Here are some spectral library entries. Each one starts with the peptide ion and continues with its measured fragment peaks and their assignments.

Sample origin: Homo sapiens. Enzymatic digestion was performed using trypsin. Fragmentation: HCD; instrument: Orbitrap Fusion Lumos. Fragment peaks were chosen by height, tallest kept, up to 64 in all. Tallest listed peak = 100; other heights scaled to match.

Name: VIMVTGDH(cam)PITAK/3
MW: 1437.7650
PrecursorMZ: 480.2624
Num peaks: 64
129.103 33 y1-H2O
130.087 13 y1-NH3
136.076 11
143.118 18
147.113 24 y1
157.134 9
158.100 14
167.093 7
173.129 7
175.119 19
185.165 100 a2
187.108 11
199.181 19
201.124 8 y2-NH3
203.122 69
213.160 36 b2
217.137 13
218.150 11 y2
219.150 14
227.176 7
231.116 23
242.150 9
245.132 8
272.162 11
300.156 24
303.215 12
319.199 13 y3
330.689 11
353.180 7
387.230 10
432.260 13
448.236 11 y8(2+)
456.236 7
462.252 7
468.185 14 internal-TGDH(cam)
472.276 10
489.755 7 y9-H2O(2+)
498.761 51 y9(2+)
529.336 30 y5
539.285 7 y10-H2O(2+)
547.286 51
603.303 7
604.313 11
613.816 25 y11(2+)
632.301 7
660.369 70
678.324 9
688.372 10
690.334 31
698.296 8
713.456 11
723.416 14 y6
732.367 14
745.394 11
773.451 13
774.433 12
789.422 10
845.449 7
846.440 7
850.408 10
895.465 20 y8
978.505 7 y9-H2O
996.512 65 y9
1095.579 14 y10
Match probability: 85%